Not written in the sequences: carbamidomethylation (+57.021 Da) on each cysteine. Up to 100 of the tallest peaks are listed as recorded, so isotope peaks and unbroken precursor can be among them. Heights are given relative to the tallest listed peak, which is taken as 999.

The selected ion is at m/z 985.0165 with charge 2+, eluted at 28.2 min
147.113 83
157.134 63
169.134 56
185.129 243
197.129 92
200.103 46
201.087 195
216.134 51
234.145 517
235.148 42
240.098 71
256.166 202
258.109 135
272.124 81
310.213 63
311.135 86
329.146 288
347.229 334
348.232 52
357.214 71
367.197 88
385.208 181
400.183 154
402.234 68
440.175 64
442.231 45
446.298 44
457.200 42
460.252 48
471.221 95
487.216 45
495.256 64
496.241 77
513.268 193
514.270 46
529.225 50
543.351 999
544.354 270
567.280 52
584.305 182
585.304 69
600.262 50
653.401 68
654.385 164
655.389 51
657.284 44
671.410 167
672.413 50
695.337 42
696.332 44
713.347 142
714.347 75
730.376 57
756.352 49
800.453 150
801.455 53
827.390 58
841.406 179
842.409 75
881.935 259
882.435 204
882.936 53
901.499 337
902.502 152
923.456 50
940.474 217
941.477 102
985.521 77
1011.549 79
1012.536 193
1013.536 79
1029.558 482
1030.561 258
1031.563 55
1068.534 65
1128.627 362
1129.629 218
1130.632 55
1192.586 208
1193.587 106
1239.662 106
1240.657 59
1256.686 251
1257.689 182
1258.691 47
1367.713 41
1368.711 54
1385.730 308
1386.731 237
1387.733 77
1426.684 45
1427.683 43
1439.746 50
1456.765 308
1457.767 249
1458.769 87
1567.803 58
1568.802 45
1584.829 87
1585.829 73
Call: LAAEQAEQVQTEQPVISK (confidence 99%)
Formula: C84H141N23O31
Theoretical neutral mass: 1968.0164 Da
Bond coverage: 16 of 17
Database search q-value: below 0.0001
From protein: Signal recognition particle receptor FtsY (ftsY, A0A6L9JNB7)
Residues: 95-112
Protein's organism: Photorhabdus laumondii
Residues whose order the peaks leave open: L1-A2
Assigned peaks: 147.113 -> y1, 157.134 -> a2, 169.134 -> PV-CO internal, 185.129 -> b2, 197.129 -> PV internal, 200.103 -> QA internal, 201.087 -> AE internal, 216.134 -> y2-H2O, 234.145 -> y2, 235.148 -> y2 iso1, 240.098 -> EQ-H2O internal, 256.166 -> b3, 258.109 -> EQ internal, 272.124 -> AAE internal, 310.213 -> PVI internal, 311.135 -> AEQ-H2O internal, 329.146 -> AEQ internal, 347.229 -> y3, 348.232 -> y3 iso1, 357.214 -> a4, 367.197 -> b4-H2O, 385.208 -> b4, 400.183 -> AAEQ internal, 446.298 -> y4, 457.200 -> QAEQ internal, 487.216 -> QTEQ internal, 495.256 -> b5-H2O, 496.241 -> b5-NH3, 513.268 -> b5, 514.270 -> b5 iso1, 543.351 -> y5, 544.354 -> y5 iso1, 567.280 -> b6-NH3, 584.305 -> b6, 585.304 -> b6 iso1, 653.401 -> y6-H2O, 654.385 -> y6-NH3, 655.389 -> y6-NH3 iso1, 671.410 -> y6, 672.413 -> y6 iso1, 695.337 -> b7-H2O, 713.347 -> b7, 714.347 -> b7 iso1, 800.453 -> y7, 801.455 -> y7 iso1, 841.406 -> b8, 842.409 -> b8 iso1, 901.499 -> y8, 902.502 -> y8 iso1, 923.456 -> b9-NH3, 940.474 -> b9, 941.477 -> b9 iso1, 1011.549 -> y9-H2O, 1012.536 -> y9-NH3, 1013.536 -> y9-NH3 iso1, 1029.558 -> y9, 1030.561 -> y9 iso1, 1031.563 -> y9 iso2, 1068.534 -> b10, 1128.627 -> y10, 1129.629 -> y10 iso1, 1130.632 -> y10 iso2, 1239.662 -> y11-NH3, 1240.657 -> y11-NH3 iso1, 1256.686 -> y11, 1257.689 -> y11 iso1, 1258.691 -> y11 iso2, 1367.713 -> y12-H2O, 1368.711 -> y12-NH3, 1385.730 -> y12, 1386.731 -> y12 iso1, 1387.733 -> y12 iso2, 1426.684 -> b13, 1427.683 -> b13 iso1, 1439.746 -> y13-NH3, 1456.765 -> y13, 1457.767 -> y13 iso1, 1458.769 -> y13 iso2, 1567.803 -> y14-NH3, 1568.802 -> y14-NH3 iso1, 1584.829 -> y14, 1585.829 -> y14 iso1

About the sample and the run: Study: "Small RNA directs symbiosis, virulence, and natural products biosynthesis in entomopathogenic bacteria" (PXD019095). Sample origin: Photorhabdus laumondii. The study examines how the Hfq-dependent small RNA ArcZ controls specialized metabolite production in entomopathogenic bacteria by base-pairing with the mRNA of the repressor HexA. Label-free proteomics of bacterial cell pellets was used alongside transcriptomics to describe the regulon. Digested with trypsin. MS/MS acquired on Q Exactive.